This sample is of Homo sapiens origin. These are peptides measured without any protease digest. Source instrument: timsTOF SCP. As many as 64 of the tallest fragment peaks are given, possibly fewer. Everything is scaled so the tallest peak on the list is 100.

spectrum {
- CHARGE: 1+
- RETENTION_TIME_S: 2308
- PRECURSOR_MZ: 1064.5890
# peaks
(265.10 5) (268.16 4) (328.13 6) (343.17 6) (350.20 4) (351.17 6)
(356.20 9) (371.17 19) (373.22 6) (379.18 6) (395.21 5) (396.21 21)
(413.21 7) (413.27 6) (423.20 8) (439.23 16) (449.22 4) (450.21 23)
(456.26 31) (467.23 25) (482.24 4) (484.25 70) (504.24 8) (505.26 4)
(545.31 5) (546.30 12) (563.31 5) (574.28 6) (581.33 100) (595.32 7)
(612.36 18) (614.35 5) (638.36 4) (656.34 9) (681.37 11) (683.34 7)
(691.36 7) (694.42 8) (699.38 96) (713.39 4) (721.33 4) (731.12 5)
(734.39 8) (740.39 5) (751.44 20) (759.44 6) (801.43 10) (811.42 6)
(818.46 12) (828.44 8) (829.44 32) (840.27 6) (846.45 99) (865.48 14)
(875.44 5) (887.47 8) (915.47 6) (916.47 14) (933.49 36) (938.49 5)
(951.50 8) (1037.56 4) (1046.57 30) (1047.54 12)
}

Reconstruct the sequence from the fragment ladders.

Precursor (1+) at m/z 1064.5890: neutral mass 1063.582 Da.

Reading from the C-terminal end, the y series starts at water plus a proton (19.018):
y(n) 581.33: +562.31 = an open gap
y(n) 694.42: +113.09 = L/I
y(n) 751.44: +57.02 = G
y(n) 865.48: +114.04 = N
Remainder from the last y ion to MH+: 199.11 = maybe A + Q; order not shown

b ions: N-terminus first, starting mass one proton (1.007):
b(n) 371.17: +370.16 = an open gap
b(n) 484.25: +113.08 = L/I
b(n) 612.36: +128.11 = K
b(n) 699.38: +87.02 = S
b(n) 846.45: +147.07 = F
b(n) 933.49: +87.04 = S
Difference between MH+ less water and the last b ion: 113.09 = L/I

Reading, N- to C-terminus: <199.11>NGLKSFSL (unresolved stretches are given as masses). Each L may be isoleucine.

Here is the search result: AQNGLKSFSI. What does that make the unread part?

AQ accounts for the 199.11 gap (calc. 199.096).
Total: 1063.566 Da calculated, 1063.582 Da from the precursor.

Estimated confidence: high
Fragment assignments: y5 at 581.33; b8 at 846.45; b7 at 699.38; b5 at 484.25; b9 at 933.49; a5 at 456.26; precursor-H2O at 1046.57; b5-NH3 at 467.23; y7 at 751.44; b4 at 371.17; b6 at 612.36; y8 at 865.48; b9-NH3 at 916.47; a8 at 818.46; precursor-NH3 at 1047.54; b7-H2O at 681.37; y6 at 694.42; b8-H2O at 828.44; int. QNGL at 413.21; b6-NH3 at 595.32; a4 at 343.17; b9-H2O at 915.47; y5-H2O at 563.31